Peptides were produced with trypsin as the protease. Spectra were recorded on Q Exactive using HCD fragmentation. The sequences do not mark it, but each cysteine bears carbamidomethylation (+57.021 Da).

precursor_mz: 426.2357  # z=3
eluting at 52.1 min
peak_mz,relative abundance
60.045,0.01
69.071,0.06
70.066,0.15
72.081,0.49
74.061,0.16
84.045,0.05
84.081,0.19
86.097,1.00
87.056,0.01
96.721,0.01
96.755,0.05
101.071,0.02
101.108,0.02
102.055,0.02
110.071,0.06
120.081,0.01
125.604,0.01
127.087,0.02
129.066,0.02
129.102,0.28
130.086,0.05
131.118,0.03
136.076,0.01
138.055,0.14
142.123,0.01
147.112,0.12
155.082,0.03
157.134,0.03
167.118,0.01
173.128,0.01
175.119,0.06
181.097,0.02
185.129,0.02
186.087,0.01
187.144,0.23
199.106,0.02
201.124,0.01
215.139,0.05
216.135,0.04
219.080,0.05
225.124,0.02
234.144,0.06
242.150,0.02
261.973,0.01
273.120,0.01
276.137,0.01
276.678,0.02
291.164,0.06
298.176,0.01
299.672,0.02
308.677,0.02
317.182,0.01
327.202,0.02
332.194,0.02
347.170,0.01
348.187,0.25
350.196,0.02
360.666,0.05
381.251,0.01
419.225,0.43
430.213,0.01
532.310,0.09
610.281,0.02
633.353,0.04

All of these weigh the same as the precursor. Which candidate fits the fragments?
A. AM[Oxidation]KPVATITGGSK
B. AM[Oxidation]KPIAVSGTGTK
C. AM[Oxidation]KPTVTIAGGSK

The answer is C.

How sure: very high
Fragment ions: 86.097 [immonium L/I]; 72.081 [immonium V]; 419.225 [y5]; 129.102 [y1-H2O]; 348.187 [y4]; 187.144 [TI-CO internal]; 84.081 [immonium K-NH3]; 74.061 [y1^2]; 70.066 [immonium P]; 147.112 [y1]; 532.310 [y6]; 234.144 [y2]; 291.164 [y3]; 130.086 [y1-NH3]; 215.139 [TI internal]; 219.080 [b2]; 633.353 [y7]; 216.135 [y2-H2O]; 155.082 [b2-CH4SO]; 157.134 [IA-CO internal]; 129.066 [AG internal]; 101.071 [AG-CO internal]; 101.108 [immonium K]; 242.150 [IAG internal]; 185.129 [IA internal]; 181.097 [PT-H2O internal]; 327.202 [KPT internal]; 199.106 [PT internal]; 201.124 [TV internal]; 276.137 [M[Oxidation]K internal]; 298.176 [PTV internal]; 186.087 [AGG internal]; 60.045 [immonium S]; 317.182 [y7^2]; 273.120 [AGGS internal]; 347.170 [b3]; 173.128 [TV-CO internal]